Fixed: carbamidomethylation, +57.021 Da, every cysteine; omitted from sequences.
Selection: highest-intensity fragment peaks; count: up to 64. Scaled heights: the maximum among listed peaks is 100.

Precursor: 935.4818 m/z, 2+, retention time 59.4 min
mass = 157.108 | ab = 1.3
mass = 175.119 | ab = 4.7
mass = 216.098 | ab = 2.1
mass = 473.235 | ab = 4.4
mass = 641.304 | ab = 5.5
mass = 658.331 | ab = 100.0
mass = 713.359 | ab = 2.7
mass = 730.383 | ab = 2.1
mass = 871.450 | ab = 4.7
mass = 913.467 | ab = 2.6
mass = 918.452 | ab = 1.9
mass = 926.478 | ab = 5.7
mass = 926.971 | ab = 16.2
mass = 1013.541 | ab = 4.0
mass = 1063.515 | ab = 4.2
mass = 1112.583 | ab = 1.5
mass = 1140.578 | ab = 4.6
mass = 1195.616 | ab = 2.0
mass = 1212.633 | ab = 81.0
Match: RSWLDPGTQVPVGSTNR
Assignment confidence: 0.90
Formula: C80H128N26O26
Share of listed intensity explained: 91%
Residues the ladder does not order: R1-D5, P6-V10, P11-N16
Peak labels:
y1-H2O	157.108
y1	175.119
int TN	216.098
b5-NH3	641.304
b5	658.331
y7-NH3	713.359
y7	730.383
precursor-H2O++	926.478
precursor-NH3++	926.971
a10	1112.583
b10	1140.578
y12-NH3	1195.616
y12	1212.633

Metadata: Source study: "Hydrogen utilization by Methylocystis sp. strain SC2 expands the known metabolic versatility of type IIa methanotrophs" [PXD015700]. Source species: Methylocystis hydrogenophila. Conditions of this sample: strain: SC2; material: cells. The proteins had been digested by trypsin. The instrument in this experiment was Q Exactive.